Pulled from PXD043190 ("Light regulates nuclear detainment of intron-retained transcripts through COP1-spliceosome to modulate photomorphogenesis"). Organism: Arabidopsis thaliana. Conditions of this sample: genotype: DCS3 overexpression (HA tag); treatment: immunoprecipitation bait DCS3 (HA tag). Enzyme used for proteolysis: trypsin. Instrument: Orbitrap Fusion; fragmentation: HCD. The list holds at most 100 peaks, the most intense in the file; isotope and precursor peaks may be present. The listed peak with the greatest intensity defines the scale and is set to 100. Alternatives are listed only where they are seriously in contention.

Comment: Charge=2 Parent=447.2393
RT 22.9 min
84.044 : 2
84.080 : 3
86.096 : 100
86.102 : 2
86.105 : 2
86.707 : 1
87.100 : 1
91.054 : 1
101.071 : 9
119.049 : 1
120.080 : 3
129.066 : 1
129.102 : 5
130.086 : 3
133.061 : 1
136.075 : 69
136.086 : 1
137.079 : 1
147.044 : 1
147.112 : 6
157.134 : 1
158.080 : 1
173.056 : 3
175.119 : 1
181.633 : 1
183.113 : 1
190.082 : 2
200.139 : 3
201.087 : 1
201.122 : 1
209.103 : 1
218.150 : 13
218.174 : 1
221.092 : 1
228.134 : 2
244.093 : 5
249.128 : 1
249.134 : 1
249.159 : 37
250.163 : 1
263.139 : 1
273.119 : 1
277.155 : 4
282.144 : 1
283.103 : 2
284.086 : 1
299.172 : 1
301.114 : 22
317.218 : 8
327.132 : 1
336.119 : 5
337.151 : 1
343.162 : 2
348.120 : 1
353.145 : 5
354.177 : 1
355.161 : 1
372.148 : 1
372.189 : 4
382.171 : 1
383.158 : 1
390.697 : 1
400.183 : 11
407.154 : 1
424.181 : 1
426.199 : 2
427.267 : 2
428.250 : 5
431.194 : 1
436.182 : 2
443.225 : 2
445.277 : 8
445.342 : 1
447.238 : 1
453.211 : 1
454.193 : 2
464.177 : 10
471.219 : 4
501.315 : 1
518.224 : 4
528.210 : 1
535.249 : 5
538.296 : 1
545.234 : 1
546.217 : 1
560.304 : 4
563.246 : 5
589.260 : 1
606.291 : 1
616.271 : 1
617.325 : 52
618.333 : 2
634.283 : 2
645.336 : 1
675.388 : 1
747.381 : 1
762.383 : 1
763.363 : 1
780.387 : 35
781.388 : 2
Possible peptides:
1. IYGDQVAK [firm, 99%]
Theoretical neutral mass: 892.4654 Da
Precursor error: -1.5 ppm
Matched intensity: 84%
Cleavages seen: 7 of 7
Precursor neutral mass: 892.464 Da
Fragment ions:
y1	147.112
y2	218.150
y3	317.218
y4	445.277
y5	560.304
y6	617.325
y7	780.387
y7++	390.697
b2	277.155
y1-H2O	129.102
y1-NH3	130.086
y2-H2O	200.139
y2-NH3	201.122
y4-H2O	427.267
y4-NH3	428.250
y7-H2O	762.383
y7-NH3	763.363
b4-H2O	431.194
a2	249.159
parent++	447.238
int. GD	173.056
int. YG	221.092
int. QV	228.134
int. DQ	244.093
int. QVA	299.172
int. GDQ	301.114
int. YGD	336.119
int. DQV	343.162
int. GDQV	400.183
int. YGDQ	464.177
Imm-Q-NH3	84.044
Imm-K-NH3	84.080
Imm-L/I	86.096
Imm-Q	101.071
Imm-Y	136.075
Imm-Y isotope	137.079
a2 isotope	250.163
y6 isotope	618.333
y7 isotope	781.388